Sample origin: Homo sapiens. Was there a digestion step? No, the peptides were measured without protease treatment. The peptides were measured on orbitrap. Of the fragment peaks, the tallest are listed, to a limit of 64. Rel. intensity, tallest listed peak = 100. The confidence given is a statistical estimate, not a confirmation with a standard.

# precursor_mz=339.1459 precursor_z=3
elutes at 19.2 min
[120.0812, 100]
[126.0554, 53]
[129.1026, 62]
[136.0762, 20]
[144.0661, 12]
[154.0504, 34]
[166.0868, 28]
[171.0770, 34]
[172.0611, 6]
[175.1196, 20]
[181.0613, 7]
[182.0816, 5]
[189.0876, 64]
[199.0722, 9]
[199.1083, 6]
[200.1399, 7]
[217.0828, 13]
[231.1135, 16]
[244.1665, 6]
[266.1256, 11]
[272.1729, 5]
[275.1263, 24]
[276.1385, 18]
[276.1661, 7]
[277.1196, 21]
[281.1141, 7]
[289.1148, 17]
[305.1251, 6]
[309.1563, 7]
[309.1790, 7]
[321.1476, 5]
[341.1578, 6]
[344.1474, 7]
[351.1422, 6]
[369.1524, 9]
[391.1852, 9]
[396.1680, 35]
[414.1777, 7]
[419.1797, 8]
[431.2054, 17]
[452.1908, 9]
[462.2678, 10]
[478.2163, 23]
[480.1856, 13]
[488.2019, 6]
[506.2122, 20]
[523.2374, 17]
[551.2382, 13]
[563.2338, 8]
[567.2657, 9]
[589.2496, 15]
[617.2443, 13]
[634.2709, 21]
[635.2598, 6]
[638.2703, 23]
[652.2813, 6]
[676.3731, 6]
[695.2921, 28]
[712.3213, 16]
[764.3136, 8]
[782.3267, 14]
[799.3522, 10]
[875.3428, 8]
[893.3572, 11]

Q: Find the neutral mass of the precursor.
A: 1014.416 Da [(m/z − 1.00728) × 3].

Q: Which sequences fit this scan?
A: SESGSHHQF
Conf.: firm

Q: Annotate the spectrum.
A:
immonium F: 120.0812
y1: 166.0868
a2: 189.0876
b2-H2O: 199.0722
b2: 217.0828
y2-NH3: 277.1196
internal SGSH: 369.1524
y3-NH3: 414.1777
internal GSHH: 419.1797
y3: 431.2054
y4-NH3: 551.2382
y5-NH3: 638.2703
y6-NH3: 695.2921
y6: 712.3213
y7-NH3: 782.3267
y7: 799.3522

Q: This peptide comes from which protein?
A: Leucine-rich repeats and immunoglobulin-like domains protein 3 (LRIG3, Q6UXM1), residues 874 to 882.

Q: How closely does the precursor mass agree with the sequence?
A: We calculate m/z 339.1458, so the error is +0.3 ppm.

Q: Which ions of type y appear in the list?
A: y1, y3, y6 and y7.

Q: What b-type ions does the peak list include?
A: b2.